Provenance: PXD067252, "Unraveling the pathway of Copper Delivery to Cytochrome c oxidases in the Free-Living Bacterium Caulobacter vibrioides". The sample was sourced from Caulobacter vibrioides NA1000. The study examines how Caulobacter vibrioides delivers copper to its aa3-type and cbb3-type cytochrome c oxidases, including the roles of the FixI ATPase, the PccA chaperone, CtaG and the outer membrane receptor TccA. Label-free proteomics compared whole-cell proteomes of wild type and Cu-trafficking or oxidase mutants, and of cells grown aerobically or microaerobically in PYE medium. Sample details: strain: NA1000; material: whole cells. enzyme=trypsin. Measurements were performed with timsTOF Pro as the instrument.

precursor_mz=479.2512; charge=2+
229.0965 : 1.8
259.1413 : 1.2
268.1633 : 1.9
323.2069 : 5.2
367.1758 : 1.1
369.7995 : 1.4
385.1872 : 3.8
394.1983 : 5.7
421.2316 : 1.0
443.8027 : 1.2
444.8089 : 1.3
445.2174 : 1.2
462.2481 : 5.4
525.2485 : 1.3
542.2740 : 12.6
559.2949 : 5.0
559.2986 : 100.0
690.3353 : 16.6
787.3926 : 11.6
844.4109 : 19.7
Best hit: LGPMPWTR (confident, 99%)
Mods: none
Formula: C44H68N12O10S
Share of listed intensity explained: 90%
Bonds covered: 5 of 7
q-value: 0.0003
Protein's organism: Caulobacter vibrioides
Observed mass: 956.488 Da
Peptide ends: one end was not made by the enzyme
Residues whose order the peaks leave open: W6-R8
Matched peaks: 259.1413 y_2-NH3 | 268.1633 b_3 | 385.1872 y_6-H2O²⁺ | 394.1983 y_6²⁺ | 445.2174 y_3-NH3 | 462.2481 y_3 | 542.2740 y_4-NH3 | 559.2986 y_4 | 690.3353 y_5 | 787.3926 y_6 | 844.4109 y_7